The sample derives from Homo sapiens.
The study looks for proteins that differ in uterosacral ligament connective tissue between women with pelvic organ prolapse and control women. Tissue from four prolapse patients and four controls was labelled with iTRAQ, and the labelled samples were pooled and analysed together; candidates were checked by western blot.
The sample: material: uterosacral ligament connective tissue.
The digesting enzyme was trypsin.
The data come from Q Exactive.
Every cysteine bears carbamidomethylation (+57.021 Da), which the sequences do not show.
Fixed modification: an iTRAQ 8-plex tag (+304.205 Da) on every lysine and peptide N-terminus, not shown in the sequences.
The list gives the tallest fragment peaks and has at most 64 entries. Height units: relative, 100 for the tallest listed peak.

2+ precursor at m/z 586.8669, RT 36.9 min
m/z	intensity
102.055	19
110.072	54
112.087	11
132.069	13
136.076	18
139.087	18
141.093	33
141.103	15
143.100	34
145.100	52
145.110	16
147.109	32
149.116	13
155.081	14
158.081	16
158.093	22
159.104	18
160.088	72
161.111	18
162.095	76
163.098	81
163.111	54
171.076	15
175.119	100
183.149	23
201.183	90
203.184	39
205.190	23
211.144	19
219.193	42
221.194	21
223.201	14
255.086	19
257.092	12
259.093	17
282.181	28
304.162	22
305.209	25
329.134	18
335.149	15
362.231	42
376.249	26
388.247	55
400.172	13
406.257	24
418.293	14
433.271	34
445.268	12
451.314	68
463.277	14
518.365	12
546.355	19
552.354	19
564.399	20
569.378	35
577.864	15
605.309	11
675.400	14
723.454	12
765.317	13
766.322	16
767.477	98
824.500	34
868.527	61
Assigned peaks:
  175.12 y1
  767.48 y7
  569.38 y5
  406.26 b1
  158.09 y1-NH3
  552.35 y5-NH3
  577.86 parent-H2O++
  112.09 Imm-R-NH3
Ranked matches:
- TPTPLALR: probable, 90%
Precursor mass error: -3.3 ppm
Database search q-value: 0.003
Measured neutral mass: 1171.719 Da